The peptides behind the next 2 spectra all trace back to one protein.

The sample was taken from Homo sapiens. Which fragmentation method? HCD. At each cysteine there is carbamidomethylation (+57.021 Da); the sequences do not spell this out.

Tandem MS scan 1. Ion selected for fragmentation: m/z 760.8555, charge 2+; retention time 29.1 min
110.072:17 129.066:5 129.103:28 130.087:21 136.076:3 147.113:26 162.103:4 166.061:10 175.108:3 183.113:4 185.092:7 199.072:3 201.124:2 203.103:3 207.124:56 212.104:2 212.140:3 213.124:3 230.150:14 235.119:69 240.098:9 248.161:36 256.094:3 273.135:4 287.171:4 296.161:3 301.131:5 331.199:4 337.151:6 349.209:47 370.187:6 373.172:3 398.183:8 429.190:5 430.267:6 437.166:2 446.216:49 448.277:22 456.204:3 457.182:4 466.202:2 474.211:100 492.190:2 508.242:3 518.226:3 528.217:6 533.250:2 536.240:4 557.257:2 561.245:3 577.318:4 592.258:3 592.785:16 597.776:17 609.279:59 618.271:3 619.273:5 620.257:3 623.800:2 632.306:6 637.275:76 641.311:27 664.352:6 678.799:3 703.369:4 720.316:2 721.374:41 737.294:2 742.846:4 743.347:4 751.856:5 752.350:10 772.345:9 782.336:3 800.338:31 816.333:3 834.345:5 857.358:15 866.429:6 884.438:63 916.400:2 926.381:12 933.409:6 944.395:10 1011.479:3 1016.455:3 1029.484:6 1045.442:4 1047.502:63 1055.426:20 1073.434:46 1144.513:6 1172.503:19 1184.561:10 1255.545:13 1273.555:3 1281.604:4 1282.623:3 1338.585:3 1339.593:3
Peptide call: [Gln->pyro-Glu]-QQPHYYGSEVTTK - very high, 99%
Explained peaks: y1 +K (147.113); y2 +T (248.161); y3 +T (349.209); y4 +V (448.277); y5 +E (577.318); y6 +S (664.352); y7 +G (721.374); y8 +Y (884.438); y9 +Y (1047.502); y10 +H (1184.561); y10²⁺ (592.785); y11 +P (1281.604); y11²⁺ (641.311); b2 +[Gln->pyro-Glu]-QQ (240.098); b3 +P (337.151); b4 +H (474.211); b5 +Y (637.275); b6 +Y (800.338); b7 +G (857.358); b8 +S (944.395); b9 +E (1073.434); b10 +V (1172.503); b11 +T (1273.555); y1-H2O (129.103); y1-NH3 (130.087); y2-H2O (230.150); y3-H2O (331.199); y4-H2O (430.267); y7-H2O (703.369); y8-H2O (866.429); y9-H2O (1029.484); y11-H2O²⁺ (632.306); b4-H2O (456.204); b4-NH3 (457.182); b8-H2O (926.381); b9-H2O (1055.426); b9-H2O²⁺ (528.217); b11-H2O (1255.545); b12-H2O²⁺ (678.799); a2 (212.104); a4 (446.216); a5 (609.279); a6 (772.345); a8 (916.400); a9 (1045.442); a10 (1144.513); prec-H2O²⁺ (751.856); prec-NH3²⁺ (752.350); TT-CO internal (175.108); VT-H2O internal (183.113); TT-H2O internal (185.092); VT internal (201.124); TT internal (203.103); PH-CO internal (207.124); PH internal (235.119); HY-CO internal (273.135); HY internal (301.131); GSEV internal (373.172); PHY internal (398.183); YGSE internal (437.166); PHYY internal (561.245); PHYYG internal (618.271); imm(H) (110.072); imm(Y) (136.076)

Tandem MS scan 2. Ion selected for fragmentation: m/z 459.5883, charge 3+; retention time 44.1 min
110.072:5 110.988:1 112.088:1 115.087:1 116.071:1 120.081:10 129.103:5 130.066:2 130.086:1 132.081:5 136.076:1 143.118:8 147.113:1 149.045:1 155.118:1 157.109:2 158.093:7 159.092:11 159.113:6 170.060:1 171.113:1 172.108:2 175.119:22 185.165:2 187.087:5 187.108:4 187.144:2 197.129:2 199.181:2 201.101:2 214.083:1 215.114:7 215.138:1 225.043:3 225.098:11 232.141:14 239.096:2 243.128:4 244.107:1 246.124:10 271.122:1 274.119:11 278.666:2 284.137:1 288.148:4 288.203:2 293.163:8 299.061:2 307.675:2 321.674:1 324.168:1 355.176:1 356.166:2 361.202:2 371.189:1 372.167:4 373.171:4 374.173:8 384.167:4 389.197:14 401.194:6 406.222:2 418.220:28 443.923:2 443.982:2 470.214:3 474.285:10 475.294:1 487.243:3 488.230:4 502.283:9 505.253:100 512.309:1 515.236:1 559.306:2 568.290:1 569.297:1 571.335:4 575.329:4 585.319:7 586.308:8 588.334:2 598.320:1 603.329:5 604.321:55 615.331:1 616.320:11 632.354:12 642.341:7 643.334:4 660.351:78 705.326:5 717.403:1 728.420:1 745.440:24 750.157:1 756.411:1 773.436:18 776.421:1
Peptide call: RMTLTGIVSWGR - very high, 99%
Explained peaks: y1 +R (175.119); y2 +G (232.141); y3 +W (418.220); y4 +S (505.253); y5 +V (604.321); y6 +I (717.403); b2 +RM (288.148); b3 +T (389.197); b4 +L (502.283); b5 +T (603.329); b6 +G (660.351); b7 +I (773.436); y1-H2O (157.109); y1-NH3 (158.093); y2-NH3 (215.114); y3-NH3 (401.194); y3-NH3²⁺ (201.101); y4-H2O (487.243); y4-NH3 (488.230); b2-NH3 (271.122); b3-H2O (371.189); b3-NH3 (372.167); b5-H2O (585.319); b5-NH3 (586.308); b5-H2O²⁺ (293.163); b6-H2O (642.341); b6-H2O²⁺ (321.674); b7-NH3 (756.411); a3 (361.202); a4 (474.285); a6 (632.354); a7 (745.440); GI-CO internal (143.118); VS-CO internal (159.113); GI internal (171.113); VS internal (187.108); TL-CO internal (187.144); TL-H2O internal (197.129); TL internal (215.138); WG internal (244.107); SW-CO internal (246.124); SW internal (274.119); imm(R-NH3) (112.088); imm(W) (159.092)

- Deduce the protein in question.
  Urokinase-type plasminogen activator (PLAU, P00749).

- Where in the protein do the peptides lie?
  QQPHYYGSEVTTK (346-358), RMTLTGIVSWGR (387-398).

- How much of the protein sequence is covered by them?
  25 of its 431 residues (6%).